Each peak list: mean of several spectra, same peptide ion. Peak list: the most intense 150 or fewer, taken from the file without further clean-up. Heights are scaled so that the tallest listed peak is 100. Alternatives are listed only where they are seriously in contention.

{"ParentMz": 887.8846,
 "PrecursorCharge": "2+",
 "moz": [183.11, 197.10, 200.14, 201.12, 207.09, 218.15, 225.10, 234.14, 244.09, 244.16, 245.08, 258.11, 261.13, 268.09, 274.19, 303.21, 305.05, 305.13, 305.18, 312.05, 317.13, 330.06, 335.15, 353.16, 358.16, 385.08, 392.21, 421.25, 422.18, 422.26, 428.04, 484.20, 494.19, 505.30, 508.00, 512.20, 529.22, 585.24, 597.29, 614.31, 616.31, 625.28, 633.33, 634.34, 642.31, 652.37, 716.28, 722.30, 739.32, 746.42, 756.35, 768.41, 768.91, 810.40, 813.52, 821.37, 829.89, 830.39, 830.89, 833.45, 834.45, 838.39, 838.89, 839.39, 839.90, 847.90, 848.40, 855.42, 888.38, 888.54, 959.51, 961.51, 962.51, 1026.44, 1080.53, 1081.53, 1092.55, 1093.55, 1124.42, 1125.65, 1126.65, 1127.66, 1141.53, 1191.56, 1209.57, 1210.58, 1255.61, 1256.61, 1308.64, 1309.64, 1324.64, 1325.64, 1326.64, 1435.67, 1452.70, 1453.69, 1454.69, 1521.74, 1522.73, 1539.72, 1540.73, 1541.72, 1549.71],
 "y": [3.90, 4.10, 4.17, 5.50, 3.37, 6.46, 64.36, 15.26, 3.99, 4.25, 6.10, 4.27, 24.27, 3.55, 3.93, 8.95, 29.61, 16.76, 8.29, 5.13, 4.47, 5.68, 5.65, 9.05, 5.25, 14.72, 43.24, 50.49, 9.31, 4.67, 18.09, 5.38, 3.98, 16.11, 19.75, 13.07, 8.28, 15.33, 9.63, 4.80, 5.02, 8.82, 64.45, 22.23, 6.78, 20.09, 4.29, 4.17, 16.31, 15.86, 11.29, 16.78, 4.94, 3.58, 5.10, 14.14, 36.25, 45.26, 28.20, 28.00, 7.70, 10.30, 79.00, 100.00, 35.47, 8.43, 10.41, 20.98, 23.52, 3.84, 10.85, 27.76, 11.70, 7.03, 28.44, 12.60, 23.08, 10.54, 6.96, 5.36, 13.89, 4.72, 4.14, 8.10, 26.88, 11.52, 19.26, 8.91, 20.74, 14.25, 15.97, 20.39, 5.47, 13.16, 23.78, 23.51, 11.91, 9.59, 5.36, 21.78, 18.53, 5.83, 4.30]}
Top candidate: HSQS[Phospho]YMQSLPDFVR (firm, 99%)
Monoisotopic mass: 1773.7546 Da | Matched intensity: 49% | Bond coverage: 10 of 13
Labelled peaks: y_2 at 274.19 | y_3 at 421.25 | y_5 at 633.33 | y_6 at 746.42 | y_7 at 833.45 | y_8 at 961.51 | y_9 at 1092.55 | y_10 at 1255.61 | b_2 at 225.10 | b_3 at 353.16 | y_5-NH3 at 616.31 | y_11-H3PO4 at 1324.64 | y_12-H3PO4 at 1452.70 | y_13-H3PO4 at 1539.72 | b_2-H2O at 207.09 | b_3-H2O at 335.15 | b_4-H3PO4 at 422.18 | b_5-H3PO4 at 585.24 | b_6-H3PO4 at 716.28 | b_9-H2O at 1124.42 | a_2 at 197.10 | prec-H3PO4^2 at 838.89 | y_3 iso1 at 422.26 | y_5 iso1 at 634.34 | y_7 iso1 at 834.45 | prec-H3PO4^2 iso1 at 839.39 | prec-H3PO4^2 iso2 at 839.90 | y_8 iso1 at 962.51 | y_9 iso1 at 1093.55 | y_10 iso1 at 1256.61 | y_11-H3PO4 iso1 at 1325.64 | y_11-H3PO4 iso2 at 1326.64 | y_12-H3PO4 iso1 at 1453.69 | y_12-H3PO4 iso2 at 1454.69 | y_13-H3PO4 iso1 at 1540.73 | y_13-H3PO4 iso2 at 1541.72

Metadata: The material is from Escherichia coli. Peptide fragmentation: HCD.